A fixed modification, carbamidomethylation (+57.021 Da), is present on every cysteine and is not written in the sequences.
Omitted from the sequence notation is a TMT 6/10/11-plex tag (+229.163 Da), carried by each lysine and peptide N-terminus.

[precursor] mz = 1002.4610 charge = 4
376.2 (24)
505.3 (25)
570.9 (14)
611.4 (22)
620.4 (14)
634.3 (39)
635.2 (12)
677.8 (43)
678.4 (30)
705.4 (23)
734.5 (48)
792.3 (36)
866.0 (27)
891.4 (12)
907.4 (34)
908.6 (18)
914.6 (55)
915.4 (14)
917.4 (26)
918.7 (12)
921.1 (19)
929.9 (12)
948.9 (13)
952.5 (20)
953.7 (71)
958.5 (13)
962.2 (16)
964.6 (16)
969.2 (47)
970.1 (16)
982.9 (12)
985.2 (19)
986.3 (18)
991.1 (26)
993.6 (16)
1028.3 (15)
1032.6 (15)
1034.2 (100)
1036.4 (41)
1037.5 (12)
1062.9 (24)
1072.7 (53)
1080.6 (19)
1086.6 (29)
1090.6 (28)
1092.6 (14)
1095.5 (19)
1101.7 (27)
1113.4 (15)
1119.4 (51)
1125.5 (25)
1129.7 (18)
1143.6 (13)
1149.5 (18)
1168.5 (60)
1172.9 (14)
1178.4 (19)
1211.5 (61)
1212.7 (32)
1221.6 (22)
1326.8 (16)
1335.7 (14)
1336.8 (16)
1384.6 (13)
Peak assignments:
376.2  y1
505.3  y2
634.3  y3
705.4  y4
792.3  y5
907.4  y6
1036.4  y7
1149.5  y8
866.0  y13++
914.6  y14++
1143.6  y18++
1384.6  y22++
570.9  b8++
620.4  b9++
677.8  b10++
734.5  b11++
1090.6  b17++
929.9  b22+++
953.7  b23+++
1072.7  b26+++
1168.5  b29+++
1211.5  b30+++
1335.7  y22-H3PO4++
1028.3  y16++ or b25-H2O+++
1034.2  b16++ or b25+++
1221.6  b9-H2O or y20-H3PO4++
635.2  y3 M+1
1037.5  y7 M+1
Top hit: SLEETLHTVDLSS(+79.97)DDDLPHDEEALEDSAEEK
How sure: moderate, 65%
Could also be: SLEETLHTVDLS(+79.97)SDDDLPHDEEALEDSAEEK - very weak, 35%
Localization is not certain.
Measured neutral mass: 4005.815 Da

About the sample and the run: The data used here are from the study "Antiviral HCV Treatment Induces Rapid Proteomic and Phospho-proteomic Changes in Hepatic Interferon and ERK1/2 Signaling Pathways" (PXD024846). The origin of the sample is Homo sapiens. Recorded for this sample: material: liver biopsy; clinical group: chronic hepatitis C virus infection; treatment: before and after direct-acting antiviral therapy mixed in TMT plex. Recorded on Orbitrap Fusion. Fragments were measured at unit resolution, so match them within 0.5 m/z.